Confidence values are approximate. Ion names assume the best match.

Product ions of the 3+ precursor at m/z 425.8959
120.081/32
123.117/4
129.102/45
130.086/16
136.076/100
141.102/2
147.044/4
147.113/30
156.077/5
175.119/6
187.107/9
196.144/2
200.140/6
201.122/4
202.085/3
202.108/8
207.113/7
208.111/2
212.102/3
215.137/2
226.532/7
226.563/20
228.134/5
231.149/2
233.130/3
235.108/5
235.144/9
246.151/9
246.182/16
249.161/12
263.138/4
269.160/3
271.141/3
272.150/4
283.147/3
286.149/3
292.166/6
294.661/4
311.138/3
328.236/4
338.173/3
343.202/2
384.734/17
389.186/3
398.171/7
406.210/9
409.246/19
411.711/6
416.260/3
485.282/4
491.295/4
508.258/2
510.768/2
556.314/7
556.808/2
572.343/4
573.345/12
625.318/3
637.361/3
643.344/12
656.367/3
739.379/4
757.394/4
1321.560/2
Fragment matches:
ion	m/z
y1	147.11
y2	246.18
y3	409.25
y4	556.31
y5	643.34
y6	757.39
y9^2	556.81
b2	292.17
b3	406.21
y1-H2O	129.10
y1-NH3	130.09
y6-H2O	739.38
b3-NH3	389.19
internal NI-CO	200.14
internal NS	202.09
internal SF-CO	207.11
internal NI	228.13
internal SF	235.11
internal YV-CO	235.14
internal YV	263.14
internal FY-CO	283.15
internal FY	311.14
internal SFY	398.17
immonium F	120.08
immonium Y	136.08
Candidate: YKNINSFYVK (99%)
PTMs: none
Elemental formula: C61H90N14O16
Calculated mass: 1274.6659 Da
Error: -0.0 ppm
Backbone bonds with an ion: 9 of 9
From protein: DUF2225 domain-containing protein (CBS1_07850, A0ABX5QTD0)
Position in protein: 201-210
Taxon: Fervidobacterium changbaicum
Residues the ladder does not order: none

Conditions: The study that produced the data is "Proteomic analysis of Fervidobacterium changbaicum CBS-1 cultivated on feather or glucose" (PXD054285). Sample organism: Fervidobacterium changbaicum. Experimental condition: strain: CBS-1; genome: CP026721. Protease for the digest: trypsin. Mass spectrometer used: Orbitrap Exploris 480.